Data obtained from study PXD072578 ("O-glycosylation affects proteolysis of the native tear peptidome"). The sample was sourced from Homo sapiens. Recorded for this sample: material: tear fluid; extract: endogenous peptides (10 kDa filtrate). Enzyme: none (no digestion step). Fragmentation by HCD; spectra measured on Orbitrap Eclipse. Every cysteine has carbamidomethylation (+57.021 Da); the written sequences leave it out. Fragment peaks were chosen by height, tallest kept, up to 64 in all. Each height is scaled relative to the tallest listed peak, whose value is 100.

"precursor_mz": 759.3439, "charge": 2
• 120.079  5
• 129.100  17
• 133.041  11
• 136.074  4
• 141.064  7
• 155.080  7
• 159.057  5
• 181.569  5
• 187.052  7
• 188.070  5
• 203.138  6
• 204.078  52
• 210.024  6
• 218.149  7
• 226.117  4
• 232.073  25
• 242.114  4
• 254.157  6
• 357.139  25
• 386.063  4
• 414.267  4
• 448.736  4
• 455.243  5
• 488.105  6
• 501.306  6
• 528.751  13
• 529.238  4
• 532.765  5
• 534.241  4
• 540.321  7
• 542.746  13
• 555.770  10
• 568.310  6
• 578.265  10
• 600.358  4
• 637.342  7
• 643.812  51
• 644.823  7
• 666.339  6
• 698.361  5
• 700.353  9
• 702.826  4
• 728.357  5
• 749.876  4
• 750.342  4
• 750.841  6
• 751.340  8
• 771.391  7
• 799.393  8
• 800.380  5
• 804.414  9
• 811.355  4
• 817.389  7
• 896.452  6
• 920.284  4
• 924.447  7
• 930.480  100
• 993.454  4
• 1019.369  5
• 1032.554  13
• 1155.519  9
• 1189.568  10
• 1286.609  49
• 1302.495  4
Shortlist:
1. CAPGSDPRSNLCAL (prob. 0.90)
Modified residues: only the fixed ones
Formula: C60H100N20O22S2
Calculated monoisotopic mass: 1516.6762 Da
Error: -2.0 ppm
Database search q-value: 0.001
Precursor neutral mass: 1516.673 Da
Assignments:
* 203.138 = y2
* 930.480 = y8
* 1189.568 = y11
* 1286.609 = y12
* 643.812 = y12^2
* 232.073 = b2
* 1155.519 = b11
* 578.265 = b11^2
* 133.041 = a1
* 204.078 = a2
* 750.342 = p-H2O^2
* 750.841 = p-NH3^2
* 155.080 = internal PG
* 226.117 = internal APG
* 242.114 = internal PGS
* 357.139 = internal PGSD
* 751.340 = p-NH3^2 13C